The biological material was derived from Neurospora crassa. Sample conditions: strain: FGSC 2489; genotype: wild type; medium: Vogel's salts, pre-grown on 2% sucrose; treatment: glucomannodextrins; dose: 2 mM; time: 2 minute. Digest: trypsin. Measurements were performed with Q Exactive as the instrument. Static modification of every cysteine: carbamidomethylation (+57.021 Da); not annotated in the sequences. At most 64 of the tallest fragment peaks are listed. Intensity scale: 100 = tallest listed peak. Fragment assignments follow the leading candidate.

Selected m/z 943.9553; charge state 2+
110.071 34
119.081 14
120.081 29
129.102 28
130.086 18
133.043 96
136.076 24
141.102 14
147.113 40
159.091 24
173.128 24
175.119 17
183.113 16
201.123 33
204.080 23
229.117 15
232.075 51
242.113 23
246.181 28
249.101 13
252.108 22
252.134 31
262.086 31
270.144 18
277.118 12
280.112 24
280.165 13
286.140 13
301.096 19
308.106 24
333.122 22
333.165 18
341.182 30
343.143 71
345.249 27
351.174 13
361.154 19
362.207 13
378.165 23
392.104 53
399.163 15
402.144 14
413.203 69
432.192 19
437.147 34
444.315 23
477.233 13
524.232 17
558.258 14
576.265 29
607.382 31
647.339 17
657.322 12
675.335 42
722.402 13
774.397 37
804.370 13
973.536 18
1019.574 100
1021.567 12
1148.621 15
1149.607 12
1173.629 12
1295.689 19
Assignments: y1 +K (147.113), y2 +V (246.181), y3 +V (345.249), y4 +V (444.315), y5 +Y (607.382), y6 +D (722.402), y9 +PSL (1019.574), y10 +E (1148.621), y11 +F (1295.689), b2 +VT (201.123), b3 +C (361.154), b4 +A (432.192), y1-H2O (129.102), y1-NH3 (130.086), b2-H2O (183.113), b3-H2O (343.143), a2 (173.128), internal TCA (333.122), internal YVV (362.207), internal DYV (378.165), internal CAC (392.104), internal PSLD (413.203), internal CFE (437.147), internal DYVV (477.233), internal PSLDY (576.265), internal PSLDYV (675.335), imm F (120.081), imm C(cam) (133.043), imm Y (136.076)
Shortlist:
1) VTCACFEPSLDYVVVK	secure, 99%
PTMs: only the fixed ones
Calculated mass: 1885.8954 Da
Precursor error: +0.3 ppm
Explained intensity: 59%
Source protein: Multifunctional protein pyr-3 (pyr-3, Q7S8A6)
Protein positions: 770-785
Species: Neurospora crassa
Observed mass: 1885.896 Da
Stretches of unproven order: V1-T2, P8-L10